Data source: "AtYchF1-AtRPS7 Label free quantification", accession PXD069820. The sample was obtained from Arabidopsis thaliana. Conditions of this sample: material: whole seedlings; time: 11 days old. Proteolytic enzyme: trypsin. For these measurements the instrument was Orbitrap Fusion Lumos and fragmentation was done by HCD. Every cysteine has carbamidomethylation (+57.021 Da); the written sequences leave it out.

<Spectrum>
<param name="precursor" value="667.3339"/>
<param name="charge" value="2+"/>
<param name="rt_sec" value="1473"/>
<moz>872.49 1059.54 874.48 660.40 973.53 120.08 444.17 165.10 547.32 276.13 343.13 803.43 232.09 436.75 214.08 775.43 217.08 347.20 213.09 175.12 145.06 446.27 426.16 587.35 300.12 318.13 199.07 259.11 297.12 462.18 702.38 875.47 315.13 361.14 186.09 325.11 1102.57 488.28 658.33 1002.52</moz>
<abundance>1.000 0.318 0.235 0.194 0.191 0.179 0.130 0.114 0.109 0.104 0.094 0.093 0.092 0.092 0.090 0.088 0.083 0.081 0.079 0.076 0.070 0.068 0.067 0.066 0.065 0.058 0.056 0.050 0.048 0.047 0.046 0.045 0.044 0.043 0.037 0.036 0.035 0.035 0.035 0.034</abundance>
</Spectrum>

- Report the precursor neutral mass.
  Computed: 1332.653 Da. Method: (m/z − 1.00728) × 2.

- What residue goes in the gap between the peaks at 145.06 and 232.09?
  A residue mass of 87.03, that of serine (S), matches the observed gap of 87.03.

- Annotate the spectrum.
  y1 +R: 175.12
y3 +AT: 347.20
y4 +V: 446.27
y5 +T: 547.32
y6 +L: 660.40
y7 +D: 775.43
y8 +P: 872.49
y8 2+: 436.75
y9 +T: 973.53
y10 +E: 1102.57
b2 +SG: 145.06
b3 +S: 232.09
b4 +E: 361.14
b5 +T: 462.18
b3-H2O: 214.08
b4-H2O: 343.13
b5-H2O: 444.17
parent-H2O 2+: 658.33
internal SE-H2O: 199.07
internal PD: 213.09
internal SE: 217.08
internal SET-H2O: 300.12
internal SET: 318.13

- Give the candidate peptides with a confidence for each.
  SGSETPDLTVATR
Chance of being right: 99%

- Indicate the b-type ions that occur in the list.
  b2, b3, b4 and b5.

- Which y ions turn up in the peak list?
  y1, y3, y4, y5, y6, y7, y8, y9 and y10.

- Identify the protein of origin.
  Allene oxide synthase, chloroplastic (CYP74A, Q96242), residues 34 to 46 (shared; other genes: 3).